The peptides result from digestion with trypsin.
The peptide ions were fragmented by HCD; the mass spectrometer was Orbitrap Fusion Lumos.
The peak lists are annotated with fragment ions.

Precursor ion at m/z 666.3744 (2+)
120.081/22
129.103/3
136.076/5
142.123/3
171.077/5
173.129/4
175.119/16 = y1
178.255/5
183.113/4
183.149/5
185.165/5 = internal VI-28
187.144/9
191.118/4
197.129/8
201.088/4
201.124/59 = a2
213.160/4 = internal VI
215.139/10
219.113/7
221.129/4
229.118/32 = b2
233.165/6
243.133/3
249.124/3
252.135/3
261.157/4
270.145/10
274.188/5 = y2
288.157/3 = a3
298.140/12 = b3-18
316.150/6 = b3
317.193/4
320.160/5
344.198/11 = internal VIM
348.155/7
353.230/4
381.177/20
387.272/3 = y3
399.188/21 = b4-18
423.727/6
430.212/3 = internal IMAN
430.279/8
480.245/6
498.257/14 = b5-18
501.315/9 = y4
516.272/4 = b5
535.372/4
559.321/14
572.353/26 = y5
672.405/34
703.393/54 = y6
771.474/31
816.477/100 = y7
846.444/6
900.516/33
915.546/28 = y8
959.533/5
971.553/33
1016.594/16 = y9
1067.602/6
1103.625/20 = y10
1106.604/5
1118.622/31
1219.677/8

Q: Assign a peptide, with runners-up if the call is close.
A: DLSTVIMANLVR [99%]
Another precursor seems to contribute: LTFAEVIELAAR [z=2] - 215.14 (b2) | 317.19 (y3) | 430.28 (y4) | 559.32 (y5) | 672.41 (y6) | 771.47 (y7) | 900.52 (y8) | 971.55 (y9) | 1118.62 (y10) | 1219.68 (y11)